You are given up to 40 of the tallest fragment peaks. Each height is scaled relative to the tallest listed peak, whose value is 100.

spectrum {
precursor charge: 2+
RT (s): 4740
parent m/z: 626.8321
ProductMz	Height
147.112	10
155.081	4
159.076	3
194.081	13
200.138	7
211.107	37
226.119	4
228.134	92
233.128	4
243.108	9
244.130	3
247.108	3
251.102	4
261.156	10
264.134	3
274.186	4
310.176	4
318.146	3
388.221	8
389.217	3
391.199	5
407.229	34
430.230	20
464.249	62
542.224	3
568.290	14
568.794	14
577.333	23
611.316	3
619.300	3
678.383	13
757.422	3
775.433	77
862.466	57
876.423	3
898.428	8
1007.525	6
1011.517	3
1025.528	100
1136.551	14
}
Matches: {"VQYSPTLGPYK": "99%"}
Mods: none | Chemical formula: C59H89N13O17 | Calculated monoisotopic mass: 1251.6499 Da | Mass error: -0.2 ppm | Bonds covered: 9 of 10 | Precursor neutral mass: 1251.650 Da
Assignments: 147.112 y1, 155.081 internal-GP, 200.138 a2, 211.107 b2-NH3, 228.134 b2, 251.102 internal-YS, 310.176 y2, 318.146 internal-GPY, 388.221 y7++, 389.217 y3-H2O, 391.199 b3, 407.229 y3, 464.249 y4, 568.290 y10-H2O++, 568.794 y10-H2O++ isotope, 577.333 y5, 678.383 y6, 757.422 y7-H2O, 775.433 y7, 862.466 y8, 1007.525 y9-H2O, 1025.528 y9, 1136.551 y10-NH3

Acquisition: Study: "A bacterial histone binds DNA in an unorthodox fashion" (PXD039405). Recorded for this sample: organism: Bdellovibrio bacteriovorus; material: cells; extract: whole cell extract; method: Q Exactive, HCD, 120 min gradient. Enzyme: trypsin. The experiment used HCD for fragmentation.